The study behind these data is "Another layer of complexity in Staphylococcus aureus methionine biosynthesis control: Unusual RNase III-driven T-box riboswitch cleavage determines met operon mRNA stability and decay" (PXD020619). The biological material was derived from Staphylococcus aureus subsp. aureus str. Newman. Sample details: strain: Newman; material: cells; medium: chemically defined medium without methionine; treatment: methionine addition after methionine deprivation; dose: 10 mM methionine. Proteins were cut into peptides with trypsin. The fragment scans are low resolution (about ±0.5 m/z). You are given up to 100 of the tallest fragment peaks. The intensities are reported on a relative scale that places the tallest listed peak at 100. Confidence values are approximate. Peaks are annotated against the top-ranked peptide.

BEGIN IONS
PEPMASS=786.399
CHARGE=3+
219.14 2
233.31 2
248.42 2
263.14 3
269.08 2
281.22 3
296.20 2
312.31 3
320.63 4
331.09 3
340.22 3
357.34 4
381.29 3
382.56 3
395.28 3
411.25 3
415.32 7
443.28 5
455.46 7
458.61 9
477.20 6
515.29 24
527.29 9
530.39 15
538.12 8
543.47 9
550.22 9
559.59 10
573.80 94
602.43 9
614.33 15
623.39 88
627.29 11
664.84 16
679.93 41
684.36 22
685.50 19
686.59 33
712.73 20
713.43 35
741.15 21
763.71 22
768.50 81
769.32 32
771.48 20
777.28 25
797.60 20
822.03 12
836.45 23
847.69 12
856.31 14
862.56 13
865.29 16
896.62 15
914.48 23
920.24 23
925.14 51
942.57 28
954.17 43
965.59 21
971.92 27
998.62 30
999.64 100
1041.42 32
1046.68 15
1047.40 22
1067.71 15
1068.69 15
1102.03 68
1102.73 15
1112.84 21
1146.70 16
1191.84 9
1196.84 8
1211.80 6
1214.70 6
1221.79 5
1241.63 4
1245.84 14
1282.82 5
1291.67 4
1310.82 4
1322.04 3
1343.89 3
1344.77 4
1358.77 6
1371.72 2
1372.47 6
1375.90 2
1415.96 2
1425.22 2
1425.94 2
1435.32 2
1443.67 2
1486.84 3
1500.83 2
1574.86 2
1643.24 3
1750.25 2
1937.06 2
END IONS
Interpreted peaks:
m/z 415.32: y3
m/z 530.39: y4
m/z 686.59: y6
m/z 942.57: y8
m/z 999.64: y9
m/z 1112.84: y10
m/z 1211.80: y11
m/z 1310.82: y12
m/z 712.73: y13(2+)
m/z 1046.68: y19(2+)
m/z 381.29: b3
m/z 684.36: b6
m/z 1047.40: b9
m/z 1146.70: b10
m/z 573.80: b10(2+)
m/z 623.39: b11(2+)
m/z 1358.77: b12
m/z 679.93: b12(2+)
m/z 836.45: b15(2+)
m/z 865.29: b16(2+)
m/z 914.48: b17(2+)
m/z 971.92: b18(2+)
m/z 1102.03: b20(2+)
m/z 797.60: y7-17
m/z 614.33: b11-18(2+)
m/z 763.71: b14-18(2+)
m/z 527.29: a5
Rank 1: HQDSSEYSIVVLGQQGVDFLK[Label:13C(6)15N(2)] - 99%
Formula: C98[13C]6H161N25[15N]2O35; Calculated mass: 2356.1790 Da; Intensity explained: 49%; Bond coverage: 14 of 20; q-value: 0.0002; Source protein: ATP synthase gamma chain (atpG, A6QIU8); Protein's organism: Staphylococcus aureus; Measured neutral mass: 2356.175 Da